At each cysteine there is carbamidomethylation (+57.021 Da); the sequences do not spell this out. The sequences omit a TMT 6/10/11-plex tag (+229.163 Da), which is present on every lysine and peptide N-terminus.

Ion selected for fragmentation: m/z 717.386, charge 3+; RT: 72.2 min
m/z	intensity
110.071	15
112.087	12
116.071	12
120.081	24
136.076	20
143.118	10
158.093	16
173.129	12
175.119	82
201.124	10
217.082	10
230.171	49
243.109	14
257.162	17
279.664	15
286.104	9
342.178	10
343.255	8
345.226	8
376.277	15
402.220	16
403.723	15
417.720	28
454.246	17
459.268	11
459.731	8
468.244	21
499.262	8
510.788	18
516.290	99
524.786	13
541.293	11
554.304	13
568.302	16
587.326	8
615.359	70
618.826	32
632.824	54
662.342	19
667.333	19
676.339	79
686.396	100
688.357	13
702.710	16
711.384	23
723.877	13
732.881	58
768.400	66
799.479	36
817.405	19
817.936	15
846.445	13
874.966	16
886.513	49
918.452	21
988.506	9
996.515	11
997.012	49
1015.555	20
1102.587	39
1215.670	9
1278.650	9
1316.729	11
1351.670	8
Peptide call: GDRFETLSESLAVGGQVR (99%)
Mods: only the fixed ones
Monoisotopic mass: 2149.1330 Da
Intensity explained: 79%
Neutral mass: 2149.136 Da
Explained peaks:
y7	686.396
y5	516.290
y1	175.119
b10++	676.339
y6	615.359
b12++	768.400
b11++	732.881
b9++	632.824
intact tag	230.171
y9	886.513
y11	1102.587
y8	799.479
b5++	417.720
imm. F	120.081
parent-H2O+++	711.384
b6-NH3	918.452
b6++	468.244
y10	1015.555
b10-H2O++	667.333
b5-NH3	817.405
y2-NH3	257.162
b8++	568.302
b2	402.220
y1-NH3	158.093
b13++	817.936
b3++	279.664
internal GGQ	243.109
b7++	524.786
b4-NH3	688.357
b14++	846.445
b11-H2O++	723.877
internal LS-CO	173.129
imm. R-NH3	112.087
y4	459.268
b3-NH3	541.293
y13	1316.729
internal LS	201.124
internal SE	217.082
internal VGGQ	342.178
y12	1215.670
y5-NH3	499.262
b10	1351.670
b6-NH3++	459.731

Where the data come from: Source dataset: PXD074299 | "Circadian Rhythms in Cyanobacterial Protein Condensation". Sampled organism(s): Synechococcus elongatus PCC 7942 = FACHB-805. Digestion of the proteins employed trypsin. The instrument in this experiment was Orbitrap Fusion Lumos; ions were fragmented by HCD.